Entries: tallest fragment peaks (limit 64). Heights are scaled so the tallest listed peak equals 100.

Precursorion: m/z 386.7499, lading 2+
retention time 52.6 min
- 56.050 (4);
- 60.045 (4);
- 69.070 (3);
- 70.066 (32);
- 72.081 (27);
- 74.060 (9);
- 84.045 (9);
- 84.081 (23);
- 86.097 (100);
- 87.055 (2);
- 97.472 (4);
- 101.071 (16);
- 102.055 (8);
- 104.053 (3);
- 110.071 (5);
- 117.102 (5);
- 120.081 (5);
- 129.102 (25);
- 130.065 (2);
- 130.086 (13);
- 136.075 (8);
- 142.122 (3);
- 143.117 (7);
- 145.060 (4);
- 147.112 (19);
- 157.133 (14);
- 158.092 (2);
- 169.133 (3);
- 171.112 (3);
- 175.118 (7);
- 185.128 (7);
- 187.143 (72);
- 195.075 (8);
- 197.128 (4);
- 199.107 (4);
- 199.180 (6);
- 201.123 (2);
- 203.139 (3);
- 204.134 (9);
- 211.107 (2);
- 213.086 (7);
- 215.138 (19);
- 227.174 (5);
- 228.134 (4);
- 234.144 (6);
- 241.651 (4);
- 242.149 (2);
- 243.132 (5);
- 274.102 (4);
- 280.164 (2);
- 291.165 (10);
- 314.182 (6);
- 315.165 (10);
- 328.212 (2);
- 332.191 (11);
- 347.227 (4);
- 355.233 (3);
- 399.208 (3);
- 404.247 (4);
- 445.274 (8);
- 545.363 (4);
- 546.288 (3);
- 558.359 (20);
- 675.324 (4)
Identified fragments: 147.112 y1 +K; 347.227 y3 +SI; 545.363 y5 +VV; 228.134 b2 +VQ; 129.102 y1-H2O; 130.086 y1-NH3; 215.138 y4-NH3 2+; 328.212 y6-H2O 2+; 211.107 b2-NH3; 60.045 imm(S); 72.081 imm(V); 84.045 imm(Q-NH3); 84.081 imm(K-NH3); 86.097 imm(L/I); 101.071 imm(Q)
Possible identities:
  VQVVSIK, 50%
  LTLLNAK, 20%
Observed mass: 771.485 Da

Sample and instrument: Origin (species): Mus musculus. The sample: genotype: wild type. The protease used was trypsin. Precursors were fragmented using HCD; instrument: Q Exactive Plus.